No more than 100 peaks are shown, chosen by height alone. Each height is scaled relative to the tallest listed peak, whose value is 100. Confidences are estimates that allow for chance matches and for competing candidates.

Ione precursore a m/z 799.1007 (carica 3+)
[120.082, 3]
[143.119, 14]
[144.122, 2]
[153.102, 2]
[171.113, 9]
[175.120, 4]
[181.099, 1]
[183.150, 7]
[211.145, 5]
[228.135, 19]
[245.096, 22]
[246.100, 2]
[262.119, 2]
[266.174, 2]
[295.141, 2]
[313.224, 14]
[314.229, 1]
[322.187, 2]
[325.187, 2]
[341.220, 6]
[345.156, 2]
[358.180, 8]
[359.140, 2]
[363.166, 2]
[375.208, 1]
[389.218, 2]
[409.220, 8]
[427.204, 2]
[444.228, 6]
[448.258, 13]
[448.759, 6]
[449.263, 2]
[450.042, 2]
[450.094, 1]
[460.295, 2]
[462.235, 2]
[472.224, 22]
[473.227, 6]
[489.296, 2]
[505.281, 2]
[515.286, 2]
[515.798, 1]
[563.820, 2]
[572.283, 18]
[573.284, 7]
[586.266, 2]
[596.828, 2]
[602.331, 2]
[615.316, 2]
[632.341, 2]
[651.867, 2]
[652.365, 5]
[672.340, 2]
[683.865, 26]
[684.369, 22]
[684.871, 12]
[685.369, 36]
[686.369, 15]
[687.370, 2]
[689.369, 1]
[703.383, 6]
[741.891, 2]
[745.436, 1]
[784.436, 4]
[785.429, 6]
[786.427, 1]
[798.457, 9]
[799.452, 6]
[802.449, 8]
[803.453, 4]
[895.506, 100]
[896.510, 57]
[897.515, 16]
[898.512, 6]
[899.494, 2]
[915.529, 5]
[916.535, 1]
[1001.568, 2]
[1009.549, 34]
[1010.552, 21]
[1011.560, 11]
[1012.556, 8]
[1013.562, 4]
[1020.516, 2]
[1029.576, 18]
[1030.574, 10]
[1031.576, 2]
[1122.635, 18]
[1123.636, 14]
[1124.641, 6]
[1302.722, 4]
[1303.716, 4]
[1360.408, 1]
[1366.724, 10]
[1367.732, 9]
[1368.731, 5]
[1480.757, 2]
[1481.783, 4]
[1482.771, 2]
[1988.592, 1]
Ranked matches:
1. AVGIFNTVINPM(ox)LNPIIYSFR (0.99)
Backbone bonds with an ion: 16 of 20
Protein: Olfactory receptor 3A1 (OR3A1, P47881)
Position in protein: 276-296
Measured neutral mass: 2394.280 Da
Residues the ladder does not order: A1-V2, F5-N6, P11-M12, P15-I16
Ion assignments:
m/z 175.120: y(1)
m/z 322.187: y(2)
m/z 409.220: y(3)
m/z 572.283: y(4)
m/z 685.369: y(5)
m/z 895.506: y(7)
m/z 448.258: y(7) 2+
m/z 1009.549: y(8)
m/z 505.281: y(8) 2+
m/z 1122.635: y(9)
m/z 1366.724: y(11)
m/z 683.865: y(11) 2+
m/z 1480.757: y(12)
m/z 171.113: b(2)
m/z 228.135: b(3)
m/z 341.220: b(4)
m/z 602.331: b(6)
m/z 703.383: b(7)
m/z 802.449: b(8)
m/z 915.529: b(9)
m/z 1029.576: b(10)
m/z 1302.722: y(11)-CH4SO
m/z 651.867: y(11)-CH4SO 2+
m/z 153.102: b(2)-H2O
m/z 784.436: b(8)-H2O
m/z 785.429: b(8)-NH3
m/z 143.119: a(2)
m/z 313.224: a(4)
m/z 183.150: int. PI-CO
m/z 211.145: int. PI
m/z 245.096: int. PM(ox)
m/z 262.119: int. FN
m/z 325.187: int. INP
m/z 345.156: int. FNT-H2O
m/z 358.180: int. PM(ox)L
m/z 359.140: int. NPM(ox)
m/z 363.166: int. FNT
m/z 462.235: int. FNTV
m/z 472.224: int. INPM(ox)
m/z 120.082: imm(F)
m/z 144.122: a(2) 13C
m/z 246.100: int. PM(ox) 13C
m/z 314.229: a(4) 13C
m/z 448.759: y(7) 2+ 13C
m/z 449.263: y(7) 2+ 13C2
m/z 473.227: int. INPM(ox) 13C
m/z 573.284: y(4) 13C
m/z 684.369: y(11) 2+ 13C
m/z 684.871: y(11) 2+ 13C2
m/z 686.369: y(5) 13C
m/z 687.370: y(5) 13C2
m/z 786.427: b(8)-NH3 13C
m/z 803.453: b(8) 13C
m/z 896.510: y(7) 13C
m/z 897.515: y(7) 13C2
m/z 898.512: y(7) 13C3
m/z 916.535: b(9) 13C
m/z 1010.552: y(8) 13C
m/z 1011.560: y(8) 13C2
m/z 1012.556: y(8) 13C3
m/z 1030.574: b(10) 13C
m/z 1031.576: b(10) 13C2
m/z 1123.636: y(9) 13C
m/z 1124.641: y(9) 13C2
m/z 1303.716: y(11)-CH4SO 13C
m/z 1367.732: y(11) 13C
m/z 1368.731: y(11) 13C2

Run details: The sample was obtained from Homo sapiens. The protease here was trypsin. Dissociation method: HCD.